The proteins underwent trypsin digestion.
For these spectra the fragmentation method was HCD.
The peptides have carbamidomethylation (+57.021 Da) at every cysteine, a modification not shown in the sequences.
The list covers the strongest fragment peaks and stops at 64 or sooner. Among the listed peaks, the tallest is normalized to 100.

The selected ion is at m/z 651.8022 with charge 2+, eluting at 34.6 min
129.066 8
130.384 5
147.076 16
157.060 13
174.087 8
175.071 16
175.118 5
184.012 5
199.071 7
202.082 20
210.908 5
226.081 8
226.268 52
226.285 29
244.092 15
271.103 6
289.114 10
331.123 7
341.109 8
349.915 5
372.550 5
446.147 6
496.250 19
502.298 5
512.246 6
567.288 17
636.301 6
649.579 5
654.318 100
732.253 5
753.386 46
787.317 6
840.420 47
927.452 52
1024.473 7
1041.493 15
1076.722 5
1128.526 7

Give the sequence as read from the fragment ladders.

Since the precursor at m/z 651.8022 has charge 2+, its neutral mass is 1301.590 Da.

y ladder (C-terminus first), start = water + proton (19.018):
y1 175.118: +156.100 = R
y ion 496.250: +321.132 = residues not identified by this step
y ion 567.288: +71.038 = A
y ion 654.318: +87.030 = S
y ion 753.386: +99.068 = V
y ion 840.420: +87.034 = S
y ion 927.452: +87.032 = S
y ion 1041.493: +114.041 = N
y ion 1128.526: +87.033 = S
Delta (MH+ - last y): 174.07 = a mass that would fit S + S

These singly charged ions give only part of the sequence: {174.07}SNSSVSA{321.132}R.

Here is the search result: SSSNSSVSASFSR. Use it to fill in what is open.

The gap of 174.07 is SS, calculated 174.064.
The gap of 321.132 is SFS, calculated 321.132.
Calculated mass 1301.585 Da; observed 1301.590 Da.

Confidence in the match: 0.99
Peak annotations: 147.076 [a2], 157.060 [b2-H2O], 174.087 [internal SN-CO], 175.071 [b2], 175.118 [y1], 202.082 [internal SN], 244.092 [b3-H2O], 271.103 [internal SSN-H2O], 289.114 [internal SSN], 446.147 [b5-NH3], 496.250 [y4], 512.246 [y10-H2O++], 567.288 [y5], 654.318 [y6], 753.386 [y7], 840.420 [y8], 927.452 [y9], 1024.473 [y10-NH3], 1041.493 [y10], 1128.526 [y11]